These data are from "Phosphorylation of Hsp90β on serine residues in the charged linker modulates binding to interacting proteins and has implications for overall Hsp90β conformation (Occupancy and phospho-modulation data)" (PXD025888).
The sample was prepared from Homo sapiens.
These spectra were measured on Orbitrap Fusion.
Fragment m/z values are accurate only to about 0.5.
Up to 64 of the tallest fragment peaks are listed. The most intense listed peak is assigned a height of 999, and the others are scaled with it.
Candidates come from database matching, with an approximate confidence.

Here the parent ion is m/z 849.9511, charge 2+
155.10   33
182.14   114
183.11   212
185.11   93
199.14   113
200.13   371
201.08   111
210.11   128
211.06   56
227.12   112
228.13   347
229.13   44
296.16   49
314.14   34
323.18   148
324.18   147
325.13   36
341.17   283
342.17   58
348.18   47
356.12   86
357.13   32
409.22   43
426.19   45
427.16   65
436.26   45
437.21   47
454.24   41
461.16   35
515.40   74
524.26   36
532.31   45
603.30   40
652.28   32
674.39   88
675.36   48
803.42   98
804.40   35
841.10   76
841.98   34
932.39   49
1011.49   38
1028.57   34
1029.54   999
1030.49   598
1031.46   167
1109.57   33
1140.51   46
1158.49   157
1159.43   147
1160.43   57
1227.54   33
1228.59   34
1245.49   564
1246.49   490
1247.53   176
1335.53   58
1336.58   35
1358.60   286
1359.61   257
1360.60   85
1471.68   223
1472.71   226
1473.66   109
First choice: QVLLSEPEEAAALYR(+10.01) (confidence 99%)
PTMs: a heavy SILAC label on R15 | Molecular formula: C69[13C]6H121N15[15N]4O25 | Monoisotopic mass: 1697.8864 Da | From protein: Acylamino-acid-releasing enzyme (APEH, P13798) | Taxon: Homo sapiens | Residues the ladder does not order: Q1-V2
Explained peaks: 1029.54 y9, 1030.49 y9 isotope, 1245.49 y11, 1246.49 y11 isotope, 200.13 a2, 228.13 b2, 1358.60 y12, 341.17 b3, 1359.61 y12 isotope, 1472.71 y13 isotope, 1471.68 y13, 1158.49 y10, 323.18 b3-H2O, 210.11 b2-H2O, 803.42 y7, 185.11 y1, 674.39 y6, 841.10 p-H2O++, 932.39 y8, 675.36 y6 isotope, 437.21 b4-NH3, 348.18 y2, 1140.51 y10-H2O, 532.31 y4, 436.26 b4-H2O, 426.19 a4, 454.24 b4, 603.30 y5, 1011.49 y9-H2O, 524.26 b5-NH3, 461.16 y3, 804.40 y7 isotope, 1228.59 y11-NH3, 1227.54 y11-H2O, 652.28 b6-H2O